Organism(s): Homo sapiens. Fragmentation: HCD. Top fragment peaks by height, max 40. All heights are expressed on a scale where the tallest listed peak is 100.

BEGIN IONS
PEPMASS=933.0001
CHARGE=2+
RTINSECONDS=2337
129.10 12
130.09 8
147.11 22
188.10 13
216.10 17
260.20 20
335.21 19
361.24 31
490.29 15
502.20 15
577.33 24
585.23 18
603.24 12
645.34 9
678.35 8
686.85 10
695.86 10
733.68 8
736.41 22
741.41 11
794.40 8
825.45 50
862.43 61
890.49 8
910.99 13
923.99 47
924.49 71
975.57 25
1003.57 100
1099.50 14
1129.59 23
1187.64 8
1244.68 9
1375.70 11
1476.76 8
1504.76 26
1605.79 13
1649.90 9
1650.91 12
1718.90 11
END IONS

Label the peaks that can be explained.
147.11: y1, 260.20: y2, 361.24: y3, 490.29: y4, 678.35: y6, 862.43: y8, 1129.59: y11, 736.41: b6, 1003.57: b9, 1187.64: b11, 1244.68: b12, 1375.70: b13, 1504.76: b14, 1605.79: b15, 129.10: y1-H2O, 130.09: y1-NH3, 794.40: b15-H2O²⁺, 975.57: a9, 923.99: prec-H2O²⁺, 924.49: prec-NH3²⁺, 502.20: internal PSGME, 603.24: internal PSGMET

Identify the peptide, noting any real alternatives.
1. FLEFKAPGIPSGMETLK, probability 0.99

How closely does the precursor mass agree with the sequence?
The mass error is +2.8 ppm, as the calculated m/z is 932.9975.

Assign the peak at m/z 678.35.
The m/z 678.35 peak is y6, meaning the last 6 residues (GMETLK), charge 1+.

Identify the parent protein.
Sulfotransferase 1A1 (SULT1A1, P50225), residues 81 to 97.